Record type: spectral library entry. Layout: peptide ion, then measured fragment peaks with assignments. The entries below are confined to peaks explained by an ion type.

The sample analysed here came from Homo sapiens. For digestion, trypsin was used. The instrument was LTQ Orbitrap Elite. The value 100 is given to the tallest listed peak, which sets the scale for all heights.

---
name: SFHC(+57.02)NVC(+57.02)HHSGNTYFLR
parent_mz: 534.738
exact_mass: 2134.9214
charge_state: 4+
Mz: [110.071, 120.081, 133.043, 136.076, 158.092, 175.119, 207.113, 225.098, 233.165, 261.159, 270.101, 271.176, 275.082, 275.125, 283.144, 285.134, 288.203, 298.096, 311.139, 354.156, 372.167, 374.148, 396.162, 412.140, 418.245, 435.271, 511.207, 532.197, 590.230, 598.334, 646.239, 699.384, 719.279, 745.308, 905.336, 957.474, 1042.400]
rel: [54, 25, 5, 57, 6, 46, 36, 6, 16, 6, 4, 16, 4, 7, 6, 6, 38, 16, 4, 16, 19, 3, 7, 4, 7, 100, 6, 5, 4, 23, 7, 4, 6, 5, 3, 4, 3]
annotation: ["imm. H", "imm. F", "imm. C(cam)", "imm. Y", "y1-NH3", "y1", "a2", "int(HS)", "int(FL-CO)", "int(FL)", "int(HC(+57.02)-CO)", "y2-NH3", "int(C(+57.02)N)", "int(HH)", "int(YF-CO)", "int(FH)", "y2", "int(HC(+57.02))", "int(YF)", "b3-H2O", "b3", "int(C(+57.02)NV)", "int(HSGN)", "int(HC(+57.02)N)", "y3-NH3", "y3", "int(HC(+57.02)NV)", "b4", "b9^2", "y4", "b5", "y5", "b12^2", "b6", "b7", "y8", "b8"]
Confidence: 99%

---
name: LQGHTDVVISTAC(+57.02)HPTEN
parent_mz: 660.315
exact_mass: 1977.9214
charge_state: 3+
Mz: [110.071, 133.061, 244.093, 326.656, 369.133, 408.233, 411.162, 436.232, 442.191, 460.204, 470.180, 579.246, 597.258, 634.292, 652.300, 723.379, 733.362, 751.374, 822.445, 828.328, 832.428, 850.441, 1016.406]
rel: [43, 28, 28, 17, 16, 12, 19, 15, 17, 61, 14, 14, 15, 17, 47, 31, 30, 100, 14, 16, 20, 67, 21]
annotation: ["imm. H", "y1", "y2-H2O", "b6^2", "int(AC(+57.02)H)", "a4", "int(GHTD)", "b4", "y4-H2O", "y4", "int(TAC(+57.02)H)", "y5-H2O", "y5", "b6-H2O", "b6", "a7", "b7-H2O", "b7", "a8", "y7", "b8-H2O", "b8", "y9"]
Confidence: 99%

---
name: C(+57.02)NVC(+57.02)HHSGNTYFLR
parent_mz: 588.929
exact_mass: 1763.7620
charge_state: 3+
Mz: [110.071, 120.081, 133.043, 136.076, 158.092, 175.119, 225.098, 247.129, 258.054, 270.102, 271.176, 275.081, 275.124, 288.203, 298.097, 357.122, 374.150, 397.167, 418.245, 435.159, 435.271, 538.768, 547.773, 598.335, 616.305, 699.382, 870.446, 940.461, 957.479, 1076.537, 1077.519, 1094.537]
rel: [100, 13, 80, 60, 11, 64, 13, 12, 24, 13, 18, 55, 23, 19, 40, 8, 21, 12, 12, 8, 38, 14, 21, 28, 9, 19, 34, 10, 85, 7, 9, 43]
annotation: ["imm. H", "imm. F", "a1", "imm. Y", "y1-NH3", "y1", "int(HS)", "int(HH-CO)", "b2-NH3", "int(C(+57.02)H-CO)", "y2-NH3", "b2", "int(HH)", "y2", "int(C(+57.02)H)", "b3-NH3", "b3", "int(VC(+57.02)H)", "y3-NH3", "int(C(+57.02)HH)", "y3", "y9-H2O^2", "y9^2", "y4", "y10^2", "y5", "y7", "y8-NH3", "y8", "y9-H2O", "y9-NH3", "y9"]
Confidence: 99%